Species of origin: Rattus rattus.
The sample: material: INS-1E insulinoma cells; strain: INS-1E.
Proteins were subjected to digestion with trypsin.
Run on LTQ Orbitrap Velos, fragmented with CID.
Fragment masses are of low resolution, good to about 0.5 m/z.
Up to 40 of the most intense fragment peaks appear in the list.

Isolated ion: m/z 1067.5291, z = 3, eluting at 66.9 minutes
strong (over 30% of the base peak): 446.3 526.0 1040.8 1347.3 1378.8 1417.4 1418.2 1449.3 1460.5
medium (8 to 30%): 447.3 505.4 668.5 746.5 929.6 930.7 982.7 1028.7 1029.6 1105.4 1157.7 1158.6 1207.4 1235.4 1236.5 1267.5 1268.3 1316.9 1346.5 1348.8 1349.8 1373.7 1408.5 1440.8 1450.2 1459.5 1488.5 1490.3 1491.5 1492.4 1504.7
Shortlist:
  [iTRAQ8plex]-SLYGGFVEW[Dioxidation]QM[Oxidation]GEQADGK[iTRAQ8plex]DSIAR (prob. 35%)
  something else (prob. 65%)
What each peak is: y4 446.3, y7++ 526.0, y20++ 1267.5, y21++ 1348.8, b2 505.4, b3 668.5, b6 929.6, b7 1028.7, b8 1157.7, b22-H2O++ 1504.7, y4 M+1 447.3, b7 M+1 1029.6, b8 M+1 1158.6